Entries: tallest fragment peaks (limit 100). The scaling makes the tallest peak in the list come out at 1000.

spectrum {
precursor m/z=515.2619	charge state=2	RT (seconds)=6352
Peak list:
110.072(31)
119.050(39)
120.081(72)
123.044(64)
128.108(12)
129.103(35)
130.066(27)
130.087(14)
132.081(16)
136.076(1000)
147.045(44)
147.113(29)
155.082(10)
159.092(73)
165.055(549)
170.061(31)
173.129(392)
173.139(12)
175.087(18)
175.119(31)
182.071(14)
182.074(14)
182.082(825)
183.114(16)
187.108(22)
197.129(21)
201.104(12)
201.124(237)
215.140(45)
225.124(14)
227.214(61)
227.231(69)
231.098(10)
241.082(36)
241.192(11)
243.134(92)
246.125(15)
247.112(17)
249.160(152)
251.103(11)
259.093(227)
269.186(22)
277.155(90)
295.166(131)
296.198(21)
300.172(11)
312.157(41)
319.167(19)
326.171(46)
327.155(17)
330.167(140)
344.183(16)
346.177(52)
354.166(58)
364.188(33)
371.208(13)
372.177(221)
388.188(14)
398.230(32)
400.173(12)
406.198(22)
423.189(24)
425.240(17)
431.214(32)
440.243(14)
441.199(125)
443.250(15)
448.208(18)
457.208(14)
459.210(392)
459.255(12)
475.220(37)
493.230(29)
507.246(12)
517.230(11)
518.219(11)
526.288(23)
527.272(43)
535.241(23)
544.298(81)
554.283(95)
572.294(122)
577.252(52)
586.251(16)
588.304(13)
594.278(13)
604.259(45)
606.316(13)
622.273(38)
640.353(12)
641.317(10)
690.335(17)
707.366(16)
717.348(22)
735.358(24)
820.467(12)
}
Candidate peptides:
1. SLEEIYLY	very strong
Elemental formula: C49H72N8O16 | Theoretical neutral mass: 1028.5066 Da | Mass error: +2.5 ppm | Explained intensity: 66% | Species: Danio rerio | Measured neutral mass: 1028.509 Da | Peptide ends: one end was not made by the enzyme
Identified fragments:
immonium Y: 136.076
a2: 173.129
y1: 182.082
b2-H2O: 183.114
b2: 201.124
internal-LE-CO: 215.140
internal-LE-H2O: 225.124
internal-EE-CO: 231.098
internal-EE-H2O: 241.082
internal-LE: 243.134
internal-EE: 259.093
y2-H2O: 277.155
y2: 295.166
b3-H2O: 312.157
b3: 330.167
internal-LEE-H2O: 354.166
internal-LEE: 372.177
internal-EIY-H2O: 388.188
internal-EIY: 406.198
a4: 431.214
b4-H2O: 441.199
b4: 459.210
internal-EEIY: 535.241
a5: 544.298
b5-H2O: 554.283
b5: 572.294
a6: 707.366
b6-H2O: 717.348
b6: 735.358

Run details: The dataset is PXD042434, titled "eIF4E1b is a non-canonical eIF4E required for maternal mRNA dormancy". Sample from Danio rerio. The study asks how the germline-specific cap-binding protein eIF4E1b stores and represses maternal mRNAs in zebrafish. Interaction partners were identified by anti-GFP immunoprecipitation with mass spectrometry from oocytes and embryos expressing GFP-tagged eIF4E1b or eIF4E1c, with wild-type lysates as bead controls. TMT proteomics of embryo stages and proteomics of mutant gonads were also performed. Digestion of the proteins employed trypsin. Precursor fragmentation: HCD.